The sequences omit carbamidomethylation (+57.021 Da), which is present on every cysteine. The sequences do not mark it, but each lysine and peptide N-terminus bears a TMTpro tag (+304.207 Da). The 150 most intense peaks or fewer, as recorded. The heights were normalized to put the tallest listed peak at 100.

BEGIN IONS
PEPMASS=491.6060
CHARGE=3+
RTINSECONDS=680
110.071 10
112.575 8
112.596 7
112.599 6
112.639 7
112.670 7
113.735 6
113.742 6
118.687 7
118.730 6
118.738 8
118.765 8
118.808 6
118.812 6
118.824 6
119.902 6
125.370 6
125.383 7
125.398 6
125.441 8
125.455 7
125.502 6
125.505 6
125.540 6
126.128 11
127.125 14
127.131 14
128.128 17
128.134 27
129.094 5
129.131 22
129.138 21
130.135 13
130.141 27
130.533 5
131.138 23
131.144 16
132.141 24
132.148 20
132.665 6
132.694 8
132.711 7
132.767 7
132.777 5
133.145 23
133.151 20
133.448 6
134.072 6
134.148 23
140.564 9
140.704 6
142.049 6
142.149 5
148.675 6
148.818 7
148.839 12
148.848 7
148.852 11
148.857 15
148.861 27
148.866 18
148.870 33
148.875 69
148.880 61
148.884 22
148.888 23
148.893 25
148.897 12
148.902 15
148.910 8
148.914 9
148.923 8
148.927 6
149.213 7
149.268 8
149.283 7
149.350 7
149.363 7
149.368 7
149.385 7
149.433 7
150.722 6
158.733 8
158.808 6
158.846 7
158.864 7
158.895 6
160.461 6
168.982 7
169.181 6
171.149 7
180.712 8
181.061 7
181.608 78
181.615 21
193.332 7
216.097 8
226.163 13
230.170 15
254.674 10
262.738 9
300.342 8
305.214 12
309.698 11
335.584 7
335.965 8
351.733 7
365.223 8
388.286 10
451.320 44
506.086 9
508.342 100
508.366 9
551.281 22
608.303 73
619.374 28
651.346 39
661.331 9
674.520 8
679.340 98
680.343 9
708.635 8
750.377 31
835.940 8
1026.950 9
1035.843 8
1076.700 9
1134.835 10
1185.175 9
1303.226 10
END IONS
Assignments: y1 451.320, y1++ 226.163, y2 508.342, y2++ 254.674, b2 551.281, b3 608.303, b4 679.340, b5 750.377, y3-NH3 619.374, b4-H2O 661.331, a4 651.346, intact tag 305.214, reporter 126.128, reporter 127.125, reporter 127.131, reporter 128.128, reporter 128.134, reporter 129.131, reporter 129.138, reporter 130.135, reporter 130.141, reporter 131.138, reporter 131.144, reporter 132.141, reporter 132.148, reporter 133.145, reporter 133.151, reporter 134.148, b4 13C 680.343
Sequences that fit:
#1 MDGAASQGK | 0.95
PTMs: only the fixed ones; Mass error: +0.8 ppm; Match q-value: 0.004; Protein: GTP-binding protein Rheb (RHEB, Q15382); Protein positions: 170-178; Taxon: Homo sapiens; Order not shown by the fragments: M1-D2, S6-Q7

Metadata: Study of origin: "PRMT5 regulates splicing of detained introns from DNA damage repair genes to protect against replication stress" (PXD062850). Sample origin: Homo sapiens. Recorded for this sample: material: Merkel cell carcinoma cells. The sample was digested using trypsin. Acquired on Orbitrap Eclipse with HCD.